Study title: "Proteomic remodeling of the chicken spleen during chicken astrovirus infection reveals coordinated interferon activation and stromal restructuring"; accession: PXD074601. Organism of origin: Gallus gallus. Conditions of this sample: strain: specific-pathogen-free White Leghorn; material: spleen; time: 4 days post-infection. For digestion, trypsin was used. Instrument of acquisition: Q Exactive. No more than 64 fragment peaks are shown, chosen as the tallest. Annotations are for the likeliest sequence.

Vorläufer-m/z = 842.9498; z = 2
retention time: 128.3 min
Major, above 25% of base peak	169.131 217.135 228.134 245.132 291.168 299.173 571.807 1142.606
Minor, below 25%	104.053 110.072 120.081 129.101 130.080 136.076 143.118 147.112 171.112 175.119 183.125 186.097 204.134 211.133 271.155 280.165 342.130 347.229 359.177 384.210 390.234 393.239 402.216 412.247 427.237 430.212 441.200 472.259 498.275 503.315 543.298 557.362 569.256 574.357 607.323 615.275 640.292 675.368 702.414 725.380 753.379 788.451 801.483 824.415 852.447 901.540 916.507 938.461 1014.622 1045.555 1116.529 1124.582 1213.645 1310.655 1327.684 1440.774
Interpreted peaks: 147.11: y1; 204.13: y2; 291.17: y3; 390.23: y4; 503.32: y5; 574.36: y6; 702.41: y7; 801.48: y8; 916.51: y9; 1045.56: y10; 1142.61: y11; 571.81: y11++; 1213.65: y12; 607.32: y12++; 1327.68: y13; 1440.77: y14; 245.13: b2; 472.26: b4; 543.30: b5; 129.10: y1-H2O; 1310.66: y13-NH3; 217.14: a2; 228.13: int LN; 299.17: int LNA; 342.13: int PED; 359.18: int MLN; 430.21: int MLNA; 441.20: int PEDV; 569.26: int PEDVQ; 640.29: int PEDVQA; 104.05: immonium M
Peptide call: IMLNAPEDVQALVSGK
Reliability: 99%
Next best: none in contention
Elemental formula: C73H125N19O24S | Precursor mass error: -0.9 ppm | Bonds covered: 14 of 15 | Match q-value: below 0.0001 | Residues the ladder does not order: I1-M2